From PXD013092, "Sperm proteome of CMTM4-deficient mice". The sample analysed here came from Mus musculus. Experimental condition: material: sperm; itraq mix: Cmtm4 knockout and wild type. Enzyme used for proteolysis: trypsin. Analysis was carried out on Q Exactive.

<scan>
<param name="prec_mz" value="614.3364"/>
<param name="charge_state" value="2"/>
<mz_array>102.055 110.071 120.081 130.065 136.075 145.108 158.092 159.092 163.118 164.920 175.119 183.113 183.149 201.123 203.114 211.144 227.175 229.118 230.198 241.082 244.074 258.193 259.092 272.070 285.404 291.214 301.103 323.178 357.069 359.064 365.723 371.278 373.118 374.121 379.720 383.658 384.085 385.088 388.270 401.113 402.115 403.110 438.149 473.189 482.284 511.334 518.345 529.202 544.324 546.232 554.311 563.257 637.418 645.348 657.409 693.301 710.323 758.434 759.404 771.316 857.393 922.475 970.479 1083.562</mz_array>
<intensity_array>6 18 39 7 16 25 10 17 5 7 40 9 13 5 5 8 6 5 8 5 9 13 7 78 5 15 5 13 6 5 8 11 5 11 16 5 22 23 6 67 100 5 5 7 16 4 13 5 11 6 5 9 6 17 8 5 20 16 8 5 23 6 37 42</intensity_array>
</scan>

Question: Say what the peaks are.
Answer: y1 (175.119), imm. F (120.081), y7 (970.479), intact tag (145.108), y6 (857.393), y5 (710.323), imm. W (159.092), b3 (518.345), b1 (258.193), b2 (371.278), y1-NH3 (158.092), y4 (563.257), a1 (230.198), y4-NH3 (546.232), y5-NH3 (693.301)

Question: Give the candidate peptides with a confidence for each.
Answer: [+144.1021]-LLFFWSDR (firm)

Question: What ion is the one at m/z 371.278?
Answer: m/z 371.278 corresponds to b2, i.e. the first 2 residues (LL), charge 1+.

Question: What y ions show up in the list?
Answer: y1, y4, y5, y6 and y7.

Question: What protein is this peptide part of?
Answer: Egl nine homolog 1 (Egln1, Q91YE3), residues 340 to 347 (shared; other genes: 1).